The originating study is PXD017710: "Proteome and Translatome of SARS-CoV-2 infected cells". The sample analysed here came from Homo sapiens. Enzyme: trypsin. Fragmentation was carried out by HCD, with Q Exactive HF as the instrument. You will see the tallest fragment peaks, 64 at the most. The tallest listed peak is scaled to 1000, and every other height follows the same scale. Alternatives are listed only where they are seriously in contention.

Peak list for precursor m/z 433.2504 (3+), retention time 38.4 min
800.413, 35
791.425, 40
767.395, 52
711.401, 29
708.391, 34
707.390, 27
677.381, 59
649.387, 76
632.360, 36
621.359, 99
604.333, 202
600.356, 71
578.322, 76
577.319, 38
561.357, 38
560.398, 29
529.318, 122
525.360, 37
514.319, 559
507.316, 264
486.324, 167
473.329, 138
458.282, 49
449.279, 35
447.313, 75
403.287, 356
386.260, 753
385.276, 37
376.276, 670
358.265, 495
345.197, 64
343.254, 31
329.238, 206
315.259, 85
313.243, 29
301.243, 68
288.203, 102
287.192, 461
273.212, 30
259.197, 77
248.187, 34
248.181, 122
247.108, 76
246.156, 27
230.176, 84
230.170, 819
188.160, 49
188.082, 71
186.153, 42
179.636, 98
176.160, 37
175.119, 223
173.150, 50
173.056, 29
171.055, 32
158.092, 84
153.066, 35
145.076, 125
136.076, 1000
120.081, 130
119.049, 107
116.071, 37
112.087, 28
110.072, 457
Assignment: [+229.1629]-GVQYNMK[+229.1629] 99%
Elemental formula: C52[13C]8H98N12[15N]2O15S; Calculated mass: 1296.7266 Da; Taxon: Homo sapiens; Order not shown by the fragments: none
Matched peaks:
m/z 136.08: immonium Y
m/z 230.17: whole tag
m/z 259.20: a(1)
m/z 287.19: b(1)
m/z 358.27: a(2)
m/z 376.28: y(1)
m/z 386.26: b(2)
m/z 486.32: a(3)
m/z 507.32: y(2)
m/z 514.32: b(3)
m/z 604.33: y(3)-NH3
m/z 621.36: y(3)
m/z 649.39: a(4)
m/z 677.38: b(4)
m/z 767.40: y(4)-NH3
m/z 791.43: b(5)